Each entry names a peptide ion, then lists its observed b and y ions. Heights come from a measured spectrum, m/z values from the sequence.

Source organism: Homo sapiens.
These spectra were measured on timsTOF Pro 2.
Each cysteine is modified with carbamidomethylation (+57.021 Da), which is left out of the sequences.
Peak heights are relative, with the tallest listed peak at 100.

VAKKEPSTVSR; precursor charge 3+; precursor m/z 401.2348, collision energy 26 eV
299.208 (23) (b_3)
323.680 (20) (y_6++)
361.219 (43) (y_3)
370.719 (19) (b_7++)
421.243 (18) (b_8++)
427.303 (8) (b_4)
452.248 (34) (y_8++)
462.267 (43) (y_4)
516.296 (58) (y_9++)
549.299 (39) (y_5)
551.814 (52) (y_10++)
556.345 (22) (b_5)
646.352 (100) (y_6)
775.394 (46) (y_7)
841.478 (8) (b_8)
903.489 (66) (y_8)

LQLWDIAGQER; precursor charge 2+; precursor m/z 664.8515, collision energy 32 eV
242.150 (43) (b_2)
304.162 (4) (y_2)
355.234 (37) (b_3)
432.220 (30) (y_3)
489.242 (37) (y_4)
541.313 (9) (b_4)
560.279 (30) (y_5)
656.340 (67) (b_5)
673.363 (21) (y_6)
769.424 (21) (b_6)
788.390 (100) (y_7)
840.461 (20) (b_7)
974.469 (74) (y_8)
1025.542 (4) (b_9)
1087.553 (57) (y_9)
1215.612 (4) (y_10)

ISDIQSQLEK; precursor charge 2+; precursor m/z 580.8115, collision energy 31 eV
201.123 (22) (b_2)
316.150 (49) (b_3)
389.239 (51) (y_3)
429.234 (14) (b_4)
517.298 (13) (y_4)
557.293 (11) (b_5)
604.330 (67) (y_5)
644.325 (6) (b_6)
732.389 (70) (y_6)
772.384 (17) (b_7)
845.473 (36) (y_7)
885.468 (2) (b_8)
960.500 (100) (y_8)
1014.510 (3) (b_9)
1047.532 (50) (y_9)

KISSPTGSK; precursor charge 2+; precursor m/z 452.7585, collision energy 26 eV
242.186 (3) (b_2)
291.166 (30) (y_3)
329.218 (19) (b_3)
392.214 (22) (y_4)
489.267 (23) (y_5)
576.299 (14) (y_6)
614.351 (17) (b_6)
663.331 (100) (y_7)
671.372 (14) (b_7)
758.404 (14) (b_8)
776.415 (52) (y_8)

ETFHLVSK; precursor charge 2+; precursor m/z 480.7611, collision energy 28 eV
234.145 (34) (y_2)
333.213 (23) (y_3)
446.297 (42) (y_4)
515.225 (37) (b_4)
583.356 (100) (y_5)
628.309 (48) (b_5)
727.377 (33) (b_6)
730.425 (74) (y_6)
814.409 (38) (b_7)
831.472 (21) (y_7)

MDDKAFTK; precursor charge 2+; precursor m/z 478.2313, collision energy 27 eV
248.160 (32) (y_2)
395.229 (68) (y_3)
561.234 (62) (b_5)
708.302 (32) (b_6)
709.388 (19) (y_6)
809.350 (56) (b_7)
824.415 (100) (y_7)

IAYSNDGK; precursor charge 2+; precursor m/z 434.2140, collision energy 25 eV
319.161 (19) (y_3)
433.204 (14) (y_4)
435.224 (93) (b_4)
520.236 (67) (y_5)
683.299 (100) (y_6)
754.337 (74) (y_7)

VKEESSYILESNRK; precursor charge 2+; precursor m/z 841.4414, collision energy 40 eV
357.213 (41) (b_3)
486.256 (25) (b_4)
504.289 (97) (y_4)
573.288 (64) (b_5)
633.331 (26) (y_5)
660.320 (44) (b_6)
746.416 (54) (y_6)
823.383 (44) (b_7)
859.500 (64) (y_7)
936.467 (49) (b_8)
1022.563 (55) (y_8)
1049.551 (43) (b_9)
1109.595 (100) (y_9)
1178.594 (23) (b_10)
1196.627 (12) (y_10)
1325.670 (57) (y_11)
1454.712 (12) (y_12)

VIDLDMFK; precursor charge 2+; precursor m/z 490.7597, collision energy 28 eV
294.181 (16) (y_2)
328.187 (12) (b_3)
425.222 (19) (y_3)
540.249 (22) (y_4)
556.298 (12) (b_5)
653.333 (24) (y_5)
768.360 (100) (y_6)
881.444 (65) (y_7)

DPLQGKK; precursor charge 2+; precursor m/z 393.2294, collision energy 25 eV
275.208 (37) (y_2)
326.171 (42) (b_3)
332.229 (43) (y_3)
454.230 (23) (b_4)
460.288 (98) (y_4)
511.251 (19) (b_5)
573.372 (100) (y_5)
639.346 (42) (b_6)
670.425 (37) (y_6)

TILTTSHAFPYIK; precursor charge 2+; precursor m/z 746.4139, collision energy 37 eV
215.139 (43) (b_2)
260.197 (57) (y_2)
328.223 (44) (b_3)
423.260 (48) (y_3)
429.271 (48) (b_4)
520.313 (57) (y_4)
617.350 (15) (b_6)
667.381 (100) (y_5)
738.419 (14) (y_6)
825.446 (49) (b_8)
875.477 (63) (y_7)
962.509 (21) (y_8)
972.515 (36) (b_9)
1063.557 (37) (y_9)
1069.568 (14) (b_10)
1164.605 (15) (y_10)
1232.631 (42) (b_11)
1277.689 (23) (y_11)
1345.715 (18) (b_12)

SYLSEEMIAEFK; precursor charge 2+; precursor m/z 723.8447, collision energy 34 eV
251.103 (47) (b_2)
364.187 (31) (b_3)
423.224 (45) (y_3)
451.219 (100) (b_4)
494.261 (62) (y_4)
607.345 (62) (y_5)
709.304 (46) (b_6)
738.385 (60) (y_6)
840.344 (68) (b_7)
867.428 (30) (y_7)
953.428 (51) (b_8)
996.471 (55) (y_8)
1083.503 (40) (y_9)
1196.587 (79) (y_10)
1300.577 (25) (b_11)

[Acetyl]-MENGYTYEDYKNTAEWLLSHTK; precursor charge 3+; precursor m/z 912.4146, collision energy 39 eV
303.101 (96) (b_2)
417.144 (94) (b_3)
472.251 (79) (y_4)
474.165 (71) (b_4)
542.793 (79) (y_9++)
585.336 (32) (y_5)
593.317 (57) (y_10++)
637.229 (39) (b_5)
650.338 (96) (y_11++)
698.420 (67) (y_6)
714.386 (85) (y_12++)
738.276 (65) (b_6)
853.431 (29) (y_14++)
861.851 (33) (b_14++)
884.499 (64) (y_7)
901.340 (99) (b_7)
917.952 (71) (y_15++)
926.373 (44) (b_15++)
999.484 (83) (y_16++)
1013.541 (29) (y_8)
1050.008 (43) (y_17++)
1084.579 (60) (y_9)
1131.539 (53) (y_18++)
1160.050 (100) (y_19++)
1217.072 (58) (y_20++)
1281.593 (53) (y_21++)
1427.764 (62) (y_12)